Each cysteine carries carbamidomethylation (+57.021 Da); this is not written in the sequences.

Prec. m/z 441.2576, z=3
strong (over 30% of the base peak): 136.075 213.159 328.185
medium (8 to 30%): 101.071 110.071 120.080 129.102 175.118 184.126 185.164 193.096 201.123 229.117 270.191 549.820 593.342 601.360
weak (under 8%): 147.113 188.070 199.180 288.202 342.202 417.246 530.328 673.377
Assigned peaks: y(1)+ 175.118, y(2)+ 288.202, y(3)+ 417.246, y(4)+ 530.328, y(5)+ 601.360, b(2)+ 270.191, b(3)++ 184.126, b(5)+ 593.342, imm(Q) 101.071
Matches:
- RIPPEQALELR, 99%
Chemical formula: C58H100N18O17
From protein: Thiosulfate sulfurtransferase GlpE (glpE, Q88QT9)
Position in protein: 6-16
Organism: Pseudomonas putida
Neutral mass: 1320.751 Da
Order taken from the database: R1-I2, P4-E5

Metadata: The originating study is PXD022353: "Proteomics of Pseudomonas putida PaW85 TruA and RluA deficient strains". Taxonomy: Pseudomonas putida KT2440. Protease for the digest: trypsin. Instrument: LTQ Orbitrap XL.